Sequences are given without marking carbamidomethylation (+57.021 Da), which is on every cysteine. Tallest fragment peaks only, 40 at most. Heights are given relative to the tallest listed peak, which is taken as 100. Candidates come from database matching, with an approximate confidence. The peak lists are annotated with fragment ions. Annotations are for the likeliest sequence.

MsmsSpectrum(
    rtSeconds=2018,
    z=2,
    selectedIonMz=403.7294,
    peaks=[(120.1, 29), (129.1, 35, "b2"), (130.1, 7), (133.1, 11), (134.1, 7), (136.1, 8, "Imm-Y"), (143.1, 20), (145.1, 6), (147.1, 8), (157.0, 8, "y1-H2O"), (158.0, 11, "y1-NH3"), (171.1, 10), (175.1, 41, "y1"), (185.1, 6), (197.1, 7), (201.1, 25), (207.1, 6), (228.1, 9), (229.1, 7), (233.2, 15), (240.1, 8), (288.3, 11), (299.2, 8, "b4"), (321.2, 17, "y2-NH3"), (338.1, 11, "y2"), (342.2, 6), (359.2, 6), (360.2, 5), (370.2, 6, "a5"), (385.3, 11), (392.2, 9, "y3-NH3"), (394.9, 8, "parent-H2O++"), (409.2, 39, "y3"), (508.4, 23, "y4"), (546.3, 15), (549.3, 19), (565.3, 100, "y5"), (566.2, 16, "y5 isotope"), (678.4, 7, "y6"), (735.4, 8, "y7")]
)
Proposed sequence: AGLGVAYR (very high)
Modified residues: none
Explained intensity: 58%
Bond coverage: 7 of 7
Precursor neutral mass: 805.444 Da
Order not fixed by the main ion series: none

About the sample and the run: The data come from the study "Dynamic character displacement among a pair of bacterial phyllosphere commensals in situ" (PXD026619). Species listed for the study: Rhizobium sp. Leaf68 and Sphingomonas sp. Leaf257. enzyme=trypsin. Note that the data were acquired on Orbitrap Fusion with HCD fragmentation. Fragment masses are of low resolution, good to about 0.5 m/z.